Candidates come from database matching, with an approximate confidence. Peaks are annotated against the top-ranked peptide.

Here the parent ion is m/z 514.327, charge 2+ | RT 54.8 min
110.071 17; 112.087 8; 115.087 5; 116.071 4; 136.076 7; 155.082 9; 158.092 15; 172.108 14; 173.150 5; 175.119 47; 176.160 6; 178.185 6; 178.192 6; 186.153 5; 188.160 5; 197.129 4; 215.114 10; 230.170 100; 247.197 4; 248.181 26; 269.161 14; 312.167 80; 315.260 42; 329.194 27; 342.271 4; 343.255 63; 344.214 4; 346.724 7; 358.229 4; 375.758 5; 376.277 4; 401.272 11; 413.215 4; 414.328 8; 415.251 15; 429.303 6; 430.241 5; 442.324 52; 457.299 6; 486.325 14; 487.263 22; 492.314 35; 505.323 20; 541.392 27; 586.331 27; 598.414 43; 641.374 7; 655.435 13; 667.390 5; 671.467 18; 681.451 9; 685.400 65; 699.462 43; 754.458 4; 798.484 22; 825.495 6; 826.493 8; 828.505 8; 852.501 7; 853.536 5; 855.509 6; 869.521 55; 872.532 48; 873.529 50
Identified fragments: imm(R-NH3) = 112.09, internal PG = 155.08, y1-NH3 = 158.09, y1 = 175.12, y2-NH3 = 215.11, cleaved tag = 230.17, y3-NH3 = 312.17, a1 = 315.26, y3 = 329.19, b1 = 343.26, y4-NH3 = 413.22, a2 = 414.33, y4 = 430.24, b2 = 442.32, y5 = 487.26, prec-H2O++ = 505.32, b3 = 541.39, y6 = 586.33, b4 = 598.41, y7-H2O = 667.39, a5 = 671.47, b5-H2O = 681.45, y7 = 685.40, b5 = 699.46, b7 = 853.54
Match: (tmt)-IVVGTPGR, probability 99%
Modified residues: a TMT 6/10/11-plex tag on the N-terminus; Formula: C43[13C]4H83N12[15N]O12; Theoretical neutral mass: 1026.6389 Da; Explained intensity: 61%; Bond coverage: 6 of 7; Observed mass: 1026.639 Da; Stretches of unproven order: P6-G7

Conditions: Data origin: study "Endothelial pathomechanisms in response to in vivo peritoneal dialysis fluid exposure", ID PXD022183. Species: Homo sapiens. The protease here was trypsin. How were the spectra acquired? On Q Exactive, using HCD.